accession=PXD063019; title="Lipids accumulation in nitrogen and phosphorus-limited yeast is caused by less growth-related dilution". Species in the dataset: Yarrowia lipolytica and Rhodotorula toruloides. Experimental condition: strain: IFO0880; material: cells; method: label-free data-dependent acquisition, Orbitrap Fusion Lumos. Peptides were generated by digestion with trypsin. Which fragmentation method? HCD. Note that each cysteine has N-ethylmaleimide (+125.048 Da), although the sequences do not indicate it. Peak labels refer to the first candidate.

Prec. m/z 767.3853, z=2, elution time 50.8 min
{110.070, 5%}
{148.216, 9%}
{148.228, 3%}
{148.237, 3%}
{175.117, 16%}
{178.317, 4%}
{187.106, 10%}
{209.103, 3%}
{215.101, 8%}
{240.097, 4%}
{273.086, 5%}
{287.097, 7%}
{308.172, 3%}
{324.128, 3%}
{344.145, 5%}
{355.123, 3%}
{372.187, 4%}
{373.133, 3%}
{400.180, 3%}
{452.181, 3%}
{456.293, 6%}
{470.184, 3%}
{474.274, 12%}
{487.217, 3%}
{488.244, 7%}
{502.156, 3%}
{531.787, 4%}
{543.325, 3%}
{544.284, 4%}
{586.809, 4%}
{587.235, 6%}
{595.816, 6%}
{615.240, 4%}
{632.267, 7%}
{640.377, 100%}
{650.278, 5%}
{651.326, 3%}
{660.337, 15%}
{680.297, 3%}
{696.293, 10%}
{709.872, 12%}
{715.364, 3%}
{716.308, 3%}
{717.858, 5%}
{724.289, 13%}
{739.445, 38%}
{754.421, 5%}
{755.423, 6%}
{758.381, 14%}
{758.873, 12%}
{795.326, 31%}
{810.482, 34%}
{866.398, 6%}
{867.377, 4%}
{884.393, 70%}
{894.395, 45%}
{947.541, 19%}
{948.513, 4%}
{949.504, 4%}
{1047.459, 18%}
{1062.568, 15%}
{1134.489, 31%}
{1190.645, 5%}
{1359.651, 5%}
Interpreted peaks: y1 +R = 175.117, y4 +PLA = 456.293, y5 +S = 543.325, y6 +P = 640.377, y7 +V = 739.445, y8 +A = 810.482, y9 +H = 947.541, y9^2 = 474.274, y10 +D = 1062.568, y10^2 = 531.787, y11^2 +Q = 595.816, y12^2 +E = 660.337, y13^2 +V = 709.872, b2 +DV = 215.101, b3 +E = 344.145, b5 +QD = 587.235, b6 +H = 724.289, b7 +A = 795.326, b8 +V = 894.395, b13 = 1359.651, y11-H2O^2 = 586.809, b9-H2O^2 = 487.217, a2 = 187.106, a6 = 696.293, a8 = 866.398, prec-H2O^2 = 758.381, prec-NH3^2 = 758.873, int(HA) = 209.103, int(HAV) = 308.172, int(DHA) = 324.128, int(EQD-H2O) = 355.123, int(EQD) = 373.133, immonium H = 110.070
Top hit: DVEQDHAVPSPLAR 99%
Mods: none; Formula: C65H104N20O23; Calculated monoisotopic mass: 1532.7583 Da; Precursor mass error: -1.5 ppm; Matched intensity: 66%; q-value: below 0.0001; Neutral mass: 1532.756 Da; Termini: one end was not made by the enzyme